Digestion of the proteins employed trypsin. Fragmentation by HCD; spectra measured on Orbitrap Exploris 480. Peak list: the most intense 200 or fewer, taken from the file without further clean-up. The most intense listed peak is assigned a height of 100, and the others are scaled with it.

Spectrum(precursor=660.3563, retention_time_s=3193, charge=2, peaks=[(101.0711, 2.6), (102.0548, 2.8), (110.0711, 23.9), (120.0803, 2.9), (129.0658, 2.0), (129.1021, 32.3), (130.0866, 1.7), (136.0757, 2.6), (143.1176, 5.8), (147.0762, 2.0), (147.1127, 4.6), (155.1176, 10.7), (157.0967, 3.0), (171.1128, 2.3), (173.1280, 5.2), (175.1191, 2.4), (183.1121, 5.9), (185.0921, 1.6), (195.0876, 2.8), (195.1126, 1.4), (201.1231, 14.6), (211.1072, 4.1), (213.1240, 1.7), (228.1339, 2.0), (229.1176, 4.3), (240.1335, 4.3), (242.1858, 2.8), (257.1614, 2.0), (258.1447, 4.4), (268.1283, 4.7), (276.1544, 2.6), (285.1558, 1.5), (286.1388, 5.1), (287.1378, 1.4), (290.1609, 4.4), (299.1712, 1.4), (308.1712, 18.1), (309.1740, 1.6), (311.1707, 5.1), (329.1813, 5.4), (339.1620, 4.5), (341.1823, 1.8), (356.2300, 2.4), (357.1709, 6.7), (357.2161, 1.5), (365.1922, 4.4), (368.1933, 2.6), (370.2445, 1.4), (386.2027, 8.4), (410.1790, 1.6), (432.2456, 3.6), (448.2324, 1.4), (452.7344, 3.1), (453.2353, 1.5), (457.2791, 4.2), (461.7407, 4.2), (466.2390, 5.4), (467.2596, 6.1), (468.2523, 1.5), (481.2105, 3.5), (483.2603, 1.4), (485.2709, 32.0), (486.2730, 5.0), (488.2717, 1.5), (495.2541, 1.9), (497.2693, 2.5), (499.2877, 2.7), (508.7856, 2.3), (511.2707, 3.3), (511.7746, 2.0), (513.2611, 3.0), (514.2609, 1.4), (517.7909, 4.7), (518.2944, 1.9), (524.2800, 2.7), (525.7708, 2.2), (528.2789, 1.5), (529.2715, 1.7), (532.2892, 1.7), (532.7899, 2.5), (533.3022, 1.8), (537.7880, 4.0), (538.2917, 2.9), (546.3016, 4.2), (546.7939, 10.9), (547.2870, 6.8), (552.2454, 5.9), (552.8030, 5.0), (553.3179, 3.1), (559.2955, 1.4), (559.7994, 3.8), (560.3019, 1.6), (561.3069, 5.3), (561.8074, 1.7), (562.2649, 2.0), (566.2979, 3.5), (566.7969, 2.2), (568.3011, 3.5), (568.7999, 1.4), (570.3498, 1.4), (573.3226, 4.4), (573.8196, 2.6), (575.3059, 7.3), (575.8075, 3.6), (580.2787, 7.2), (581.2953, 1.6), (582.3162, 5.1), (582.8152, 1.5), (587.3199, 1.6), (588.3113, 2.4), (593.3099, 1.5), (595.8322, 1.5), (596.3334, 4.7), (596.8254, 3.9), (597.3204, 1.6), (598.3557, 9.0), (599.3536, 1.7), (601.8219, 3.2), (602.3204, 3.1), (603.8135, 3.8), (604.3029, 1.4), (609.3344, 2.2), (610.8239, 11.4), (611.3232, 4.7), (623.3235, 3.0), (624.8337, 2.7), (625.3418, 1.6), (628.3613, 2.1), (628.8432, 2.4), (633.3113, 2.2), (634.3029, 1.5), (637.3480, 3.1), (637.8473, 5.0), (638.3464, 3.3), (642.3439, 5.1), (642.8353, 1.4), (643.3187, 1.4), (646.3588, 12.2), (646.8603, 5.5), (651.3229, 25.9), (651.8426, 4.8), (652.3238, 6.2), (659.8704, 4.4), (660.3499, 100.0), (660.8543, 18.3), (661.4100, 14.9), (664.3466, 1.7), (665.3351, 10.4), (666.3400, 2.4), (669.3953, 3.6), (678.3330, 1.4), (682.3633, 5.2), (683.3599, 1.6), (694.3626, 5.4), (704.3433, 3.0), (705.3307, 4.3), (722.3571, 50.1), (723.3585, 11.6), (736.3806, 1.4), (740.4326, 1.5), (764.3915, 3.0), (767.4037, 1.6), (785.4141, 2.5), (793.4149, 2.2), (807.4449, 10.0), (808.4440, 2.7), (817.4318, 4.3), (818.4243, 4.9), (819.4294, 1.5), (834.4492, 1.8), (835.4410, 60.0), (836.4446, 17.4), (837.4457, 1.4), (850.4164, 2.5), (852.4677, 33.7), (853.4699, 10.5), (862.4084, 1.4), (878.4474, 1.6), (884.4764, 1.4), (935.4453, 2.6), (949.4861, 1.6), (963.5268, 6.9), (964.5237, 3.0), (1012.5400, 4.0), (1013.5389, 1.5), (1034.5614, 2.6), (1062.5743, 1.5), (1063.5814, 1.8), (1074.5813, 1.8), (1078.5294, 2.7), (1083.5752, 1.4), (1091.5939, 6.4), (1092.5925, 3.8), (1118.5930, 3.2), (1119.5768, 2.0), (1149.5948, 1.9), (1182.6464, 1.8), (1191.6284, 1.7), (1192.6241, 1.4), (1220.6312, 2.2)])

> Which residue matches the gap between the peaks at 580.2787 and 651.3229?
Spacing 71.0442 -> alanine (A), residue mass 71.0371.

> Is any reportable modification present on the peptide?
Yes; oxidation on M11.

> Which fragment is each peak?
147.1127 = y1 +K | 365.1922 = y3 +AM[+15.9949] | 580.2787 = y5 +QS | 651.3229 = y6 +A | 722.3571 = y7 +A | 835.4410 = y8 +L | 963.5268 = y9 +K | 1034.5614 = y10 +A | 517.7909 = y10^2+ | 595.8322 = y11^2+ +R | 598.3557 = b5 | 669.3953 = b6 +A | 740.4326 = b7 +A | 587.3199 = b11^2+ | 129.1021 = y1-H2O | 130.0866 = y1-NH3 | 562.2649 = y5-H2O | 633.3113 = y6-H2O | 704.3433 = y7-H2O | 705.3307 = y7-NH3 | 817.4318 = y8-H2O | 818.4243 = y8-NH3 | 508.7856 = y10-H2O^2+ | 468.2523 = b4-NH3 | 102.0548 = a1 | 628.3613 = parent-CH4SO^2+ | 651.8426 = parent-NH3^2+ | 287.1378 = int(AQS) | 101.0711 = imm(Q) | 518.2944 = y10^2+ M+1 | 599.3536 = b5 M+1 | 652.3238 = y6 M+1 | 723.3585 = y7 M+1 | 819.4294 = y8-NH3 M+1 | 836.4446 = y8 M+1 | 837.4457 = y8 M+2 | 964.5237 = y9 M+1

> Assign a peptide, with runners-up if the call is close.
  ERAKLAAQSAM[+15.9949]K	99%

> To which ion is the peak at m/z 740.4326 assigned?
m/z 740.4326 = b7; the first 7 residues (ERAKLAA), charge 1+.

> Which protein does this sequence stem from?
RagB/SusD family nutrient uptake outer membrane protein (GA398_08390, A0A7J5PYM5, Bacteroides xylanisolvens), residues 253 to 264; the same sequence is also encoded elsewhere (other genes: 2).

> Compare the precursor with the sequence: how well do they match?
Against the calculated m/z of 660.3586, the error is -3.5 ppm.

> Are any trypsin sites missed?
2 skipped, after R2 and K4.